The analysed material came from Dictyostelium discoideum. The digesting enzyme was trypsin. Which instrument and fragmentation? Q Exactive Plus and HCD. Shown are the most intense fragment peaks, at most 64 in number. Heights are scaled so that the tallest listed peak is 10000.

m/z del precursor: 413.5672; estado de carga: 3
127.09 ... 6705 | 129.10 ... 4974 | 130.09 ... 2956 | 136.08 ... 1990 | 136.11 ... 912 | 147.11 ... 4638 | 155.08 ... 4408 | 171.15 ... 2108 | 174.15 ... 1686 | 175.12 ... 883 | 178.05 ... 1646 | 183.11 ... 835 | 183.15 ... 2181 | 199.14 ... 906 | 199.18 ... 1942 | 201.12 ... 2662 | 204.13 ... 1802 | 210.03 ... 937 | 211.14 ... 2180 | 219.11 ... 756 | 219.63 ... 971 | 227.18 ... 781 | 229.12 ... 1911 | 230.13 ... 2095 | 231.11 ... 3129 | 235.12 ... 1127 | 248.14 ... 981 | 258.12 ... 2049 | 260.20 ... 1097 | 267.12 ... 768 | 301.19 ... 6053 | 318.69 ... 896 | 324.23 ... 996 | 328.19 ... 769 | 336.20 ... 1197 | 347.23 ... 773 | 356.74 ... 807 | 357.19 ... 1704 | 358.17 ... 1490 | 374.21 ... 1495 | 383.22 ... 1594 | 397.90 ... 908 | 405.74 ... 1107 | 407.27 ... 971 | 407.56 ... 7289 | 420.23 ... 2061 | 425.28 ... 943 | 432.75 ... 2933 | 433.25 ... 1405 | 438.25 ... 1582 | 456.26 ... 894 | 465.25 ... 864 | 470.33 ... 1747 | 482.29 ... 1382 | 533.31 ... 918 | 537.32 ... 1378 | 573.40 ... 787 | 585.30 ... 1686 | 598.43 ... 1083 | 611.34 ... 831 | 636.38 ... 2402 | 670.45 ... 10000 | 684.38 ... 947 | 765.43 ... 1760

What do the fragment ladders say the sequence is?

Neutral mass 1237.680 Da (precursor m/z 413.5672, 3+).

Take water plus a proton (19.018) as the start and read the y series from the C-terminus:
y1 147.11: +128.09 = K
y2 204.13: +57.02 = G
y3 301.19: +97.06 = P
y4 438.25: +137.06 = H
y5 537.32: +99.07 = V
y6 636.38: +99.06 = V
y7 765.43: +129.05 = E
MH+ minus the last y ion: 473.26 = a stretch of undetermined residues

Combined: [473.26 Da]EVVHPGK. These steps give only the mass of each gap.

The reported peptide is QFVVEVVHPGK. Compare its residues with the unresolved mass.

473.26: QFVV, 473.264 by calculation
Peptide mass: 1237.682 Da (calculated).

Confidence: near certain, 99%
Fragment annotation:
- y1, 147.11
- y2, 204.13
- y3, 301.19
- y4, 438.25
- y4++, 219.63
- y5, 537.32
- y6, 636.38
- y6++, 318.69
- y7, 765.43
- y7++, 383.22
- y8++, 432.75
- y9++, 482.29
- y1-H2O, 129.10
- y1-NH3, 130.09
- y4-H2O, 420.23
- y7-H2O++, 374.21
- b2-H2O, 258.12
- b3-H2O, 357.19
- b3-NH3, 358.17
- b4-H2O, 456.26
- b5-H2O, 585.30
- b6-H2O, 684.38
- a2, 248.14
- prec-H2O+++, 407.56
- int(VVE), 328.19
- int(EVVH), 465.25